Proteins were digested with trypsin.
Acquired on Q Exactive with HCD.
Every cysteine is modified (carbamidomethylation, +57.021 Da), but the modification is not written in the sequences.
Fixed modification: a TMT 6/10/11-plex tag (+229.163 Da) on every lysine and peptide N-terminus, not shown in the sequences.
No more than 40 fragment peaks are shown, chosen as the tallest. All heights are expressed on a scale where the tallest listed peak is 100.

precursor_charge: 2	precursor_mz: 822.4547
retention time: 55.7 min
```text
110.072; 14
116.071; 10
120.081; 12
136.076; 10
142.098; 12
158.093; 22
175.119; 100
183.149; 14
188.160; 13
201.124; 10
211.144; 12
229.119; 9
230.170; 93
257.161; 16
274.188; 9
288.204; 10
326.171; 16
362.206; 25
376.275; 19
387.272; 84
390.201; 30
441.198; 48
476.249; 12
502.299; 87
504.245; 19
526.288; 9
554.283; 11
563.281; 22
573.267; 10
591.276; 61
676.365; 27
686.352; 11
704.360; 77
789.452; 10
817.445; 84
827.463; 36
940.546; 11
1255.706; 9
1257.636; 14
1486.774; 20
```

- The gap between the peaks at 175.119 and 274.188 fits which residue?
  The interval measures 99.069 and matches valine (V), residue mass 99.068.

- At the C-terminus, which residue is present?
  Arginine (R).

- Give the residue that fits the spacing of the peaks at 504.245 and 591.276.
  Observed difference: 87.031. Matching residue: serine (S). Residue mass: 87.032.

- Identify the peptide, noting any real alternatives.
  CNSLLPLDDIVR, 99%

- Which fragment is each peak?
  {"175.119": "y1", "230.170": "intact tag", "502.299": "y4", "387.272": "y3", "817.445": "b5", "704.360": "b4", "591.276": "b3", "441.198": "internal PLDD", "827.463": "y7", "390.201": "b1", "676.365": "a4", "362.206": "a1", "563.281": "a3", "158.093": "y1-NH3", "504.245": "b2", "326.171": "internal PLD", "257.161": "y2-NH3", "1257.636": "b9", "183.149": "internal LP-CO", "476.249": "a2", "211.144": "internal LP", "940.546": "y8", "554.283": "internal PLDDI", "686.352": "b4-H2O", "201.124": "internal SL", "789.452": "a5", "573.267": "b3-H2O", "274.188": "y2", "229.119": "internal LD"}

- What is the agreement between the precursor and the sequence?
  The deviation from the calculated m/z of 822.4530 is +2.0 ppm.